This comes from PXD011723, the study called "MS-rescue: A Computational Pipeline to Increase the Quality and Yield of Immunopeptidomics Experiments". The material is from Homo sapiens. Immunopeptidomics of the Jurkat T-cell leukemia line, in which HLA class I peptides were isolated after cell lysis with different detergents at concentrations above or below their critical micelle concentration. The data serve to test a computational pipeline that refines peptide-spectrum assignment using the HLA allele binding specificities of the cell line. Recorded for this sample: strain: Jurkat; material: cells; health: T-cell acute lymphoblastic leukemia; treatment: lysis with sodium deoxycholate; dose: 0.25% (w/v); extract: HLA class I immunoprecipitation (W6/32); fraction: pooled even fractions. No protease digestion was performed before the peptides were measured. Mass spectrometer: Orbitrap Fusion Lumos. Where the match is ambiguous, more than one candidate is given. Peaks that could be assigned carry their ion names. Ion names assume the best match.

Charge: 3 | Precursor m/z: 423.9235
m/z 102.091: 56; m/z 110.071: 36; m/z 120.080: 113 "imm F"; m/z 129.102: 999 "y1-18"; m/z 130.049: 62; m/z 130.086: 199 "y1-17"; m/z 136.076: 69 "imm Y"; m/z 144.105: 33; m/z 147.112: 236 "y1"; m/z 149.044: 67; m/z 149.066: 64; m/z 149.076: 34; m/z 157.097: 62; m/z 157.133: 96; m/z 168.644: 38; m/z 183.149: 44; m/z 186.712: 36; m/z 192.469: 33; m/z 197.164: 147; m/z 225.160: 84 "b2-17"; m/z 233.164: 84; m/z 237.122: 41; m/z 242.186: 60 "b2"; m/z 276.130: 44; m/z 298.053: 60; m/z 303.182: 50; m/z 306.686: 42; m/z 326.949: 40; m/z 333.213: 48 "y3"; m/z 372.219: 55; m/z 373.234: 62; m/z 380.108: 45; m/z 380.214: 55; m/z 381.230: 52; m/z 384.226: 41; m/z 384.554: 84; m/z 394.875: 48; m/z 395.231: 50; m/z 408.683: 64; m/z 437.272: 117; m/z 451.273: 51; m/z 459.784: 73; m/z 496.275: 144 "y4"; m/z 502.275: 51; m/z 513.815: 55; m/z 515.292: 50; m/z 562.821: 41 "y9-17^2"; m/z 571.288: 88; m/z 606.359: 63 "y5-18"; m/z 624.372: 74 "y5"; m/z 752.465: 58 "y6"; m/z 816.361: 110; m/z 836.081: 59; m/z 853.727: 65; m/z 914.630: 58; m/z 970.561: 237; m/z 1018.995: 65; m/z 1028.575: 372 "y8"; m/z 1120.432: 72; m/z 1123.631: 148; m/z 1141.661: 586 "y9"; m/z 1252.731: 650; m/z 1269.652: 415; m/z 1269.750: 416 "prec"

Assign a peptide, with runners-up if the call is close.
KLFEKKYSVK
Estimated confidence: confident

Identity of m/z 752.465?
The signal at m/z 752.465 corresponds to y6, namely the last 6 residues (KKYSVK), charge 1+.

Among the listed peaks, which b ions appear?
b2.

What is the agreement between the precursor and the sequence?
Calculated m/z 423.9237 implies an error of -0.5 ppm.